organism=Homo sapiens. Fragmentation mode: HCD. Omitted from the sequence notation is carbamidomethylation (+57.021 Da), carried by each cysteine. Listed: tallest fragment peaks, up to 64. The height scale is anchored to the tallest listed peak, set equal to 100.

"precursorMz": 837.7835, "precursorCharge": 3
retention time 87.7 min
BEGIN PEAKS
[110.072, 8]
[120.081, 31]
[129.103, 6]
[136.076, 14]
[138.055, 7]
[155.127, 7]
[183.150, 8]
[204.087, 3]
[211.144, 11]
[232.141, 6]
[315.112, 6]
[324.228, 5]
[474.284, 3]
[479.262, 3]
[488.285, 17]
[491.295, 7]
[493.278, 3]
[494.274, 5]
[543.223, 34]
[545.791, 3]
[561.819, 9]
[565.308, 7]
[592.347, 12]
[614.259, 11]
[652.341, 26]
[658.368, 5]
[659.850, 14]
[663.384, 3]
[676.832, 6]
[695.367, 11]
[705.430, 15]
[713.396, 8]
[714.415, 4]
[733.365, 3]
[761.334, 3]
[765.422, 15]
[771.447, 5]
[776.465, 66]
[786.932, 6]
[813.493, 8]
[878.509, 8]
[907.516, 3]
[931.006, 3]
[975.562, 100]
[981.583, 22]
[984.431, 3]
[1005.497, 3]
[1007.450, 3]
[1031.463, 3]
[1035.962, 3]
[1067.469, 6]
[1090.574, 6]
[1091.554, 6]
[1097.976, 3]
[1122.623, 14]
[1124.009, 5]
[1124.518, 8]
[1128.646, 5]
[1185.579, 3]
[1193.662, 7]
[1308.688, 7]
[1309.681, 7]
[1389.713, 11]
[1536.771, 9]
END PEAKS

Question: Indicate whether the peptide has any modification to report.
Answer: No modification to report.

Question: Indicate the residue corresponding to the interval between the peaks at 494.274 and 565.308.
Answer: Observed 71.034, residue mass 71.037, matched to alanine (A).

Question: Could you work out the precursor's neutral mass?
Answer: 2510.329 Da; that is (m/z − 1.00728) times 3.

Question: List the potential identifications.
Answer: LIHEVLAPGCLDAFPLLSAYVGR
P(correct): 0.99

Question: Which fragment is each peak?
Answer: 110.072 is immonium H, 120.081 is immonium F, 136.076 is immonium Y, 183.150 is int PL-CO, 211.144 is int PL, 232.141 is y2, 315.112 is int PGC, 324.228 is int PLL, 479.262 is int IHEV, 488.285 is y9 2+, 493.278 is b4, 494.274 is y4, 543.223 is int PGCLD, 545.791 is b10 2+, 561.819 is y10 2+, 565.308 is y5, 592.347 is b5, 614.259 is int PGCLDA, 652.341 is y6, 659.850 is b12 2+, 695.367 is b13 2+, 705.430 is b6, 765.422 is y7, 776.465 is b7, 878.509 is y8, 975.562 is y9, 1090.574 is b10, 1122.623 is y10, 1193.662 is y11, 1308.688 is y12, 1309.681 is y12 iso1, 1389.713 is b13, 1536.771 is b14

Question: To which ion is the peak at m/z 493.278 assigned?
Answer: m/z 493.278: b4, the first 4 residues (LIHE), charge 1+.

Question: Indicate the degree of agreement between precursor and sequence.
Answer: By calculation the m/z is 837.7858, which means an error of -2.7 ppm.

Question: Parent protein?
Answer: Glutathione S-transferase P (GSTP1, P09211), residues 161 to 183.

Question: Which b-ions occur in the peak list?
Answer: b4, b5, b6, b7, b10, b12, b13 and b14.